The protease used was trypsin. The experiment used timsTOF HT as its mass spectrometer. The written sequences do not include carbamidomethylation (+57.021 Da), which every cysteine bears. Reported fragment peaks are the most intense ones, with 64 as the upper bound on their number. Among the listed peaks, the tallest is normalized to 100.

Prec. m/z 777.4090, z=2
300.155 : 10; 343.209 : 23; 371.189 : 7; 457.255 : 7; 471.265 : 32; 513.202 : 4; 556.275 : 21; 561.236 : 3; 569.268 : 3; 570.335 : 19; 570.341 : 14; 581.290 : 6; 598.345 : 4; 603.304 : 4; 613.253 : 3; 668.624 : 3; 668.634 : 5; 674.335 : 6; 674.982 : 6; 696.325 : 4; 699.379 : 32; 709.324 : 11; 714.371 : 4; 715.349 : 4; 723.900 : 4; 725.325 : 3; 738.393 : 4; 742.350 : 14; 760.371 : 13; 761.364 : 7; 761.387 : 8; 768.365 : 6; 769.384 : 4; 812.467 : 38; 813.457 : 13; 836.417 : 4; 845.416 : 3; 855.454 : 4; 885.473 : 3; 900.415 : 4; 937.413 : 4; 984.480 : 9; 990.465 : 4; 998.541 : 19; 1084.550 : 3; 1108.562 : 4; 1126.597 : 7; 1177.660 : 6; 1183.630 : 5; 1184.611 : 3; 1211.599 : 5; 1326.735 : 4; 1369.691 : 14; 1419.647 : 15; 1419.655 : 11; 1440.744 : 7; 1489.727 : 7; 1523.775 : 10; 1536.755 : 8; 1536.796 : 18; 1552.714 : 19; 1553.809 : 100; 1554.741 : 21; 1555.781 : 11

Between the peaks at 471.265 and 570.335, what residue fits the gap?
The distance between the peaks is 99.070, which fits the residue mass of valine (V), 99.068.

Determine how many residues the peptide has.
It contains 14 residues.

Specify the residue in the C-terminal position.
Arginine, i.e. R.

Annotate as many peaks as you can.
343.209	y3 +PAR
471.265	y4 +Q
570.335	y5 +V
699.379	y6 +E
812.467	y7 +L
998.541	y8 +W
1126.597	y9 +Q
1183.630	y10 +G
1369.691	y12 +DA
1440.744	y13 +A
300.155	b3 +LAD
371.189	b4 +A
556.275	b6 +GQ
742.350	b7 +W
984.480	b9 +LE
1211.599	b11 +VQ
725.325	b7-NH3
1553.809	precursor

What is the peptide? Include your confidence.
1. LADAGQWLEVQPAR (0.99)

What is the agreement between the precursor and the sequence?
m/z (calc) = 777.4072; error = +2.4 ppm.

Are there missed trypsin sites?
There are none.

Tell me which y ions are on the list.
y3, y4, y5, y6, y7, y8, y9, y10, y12 and y13.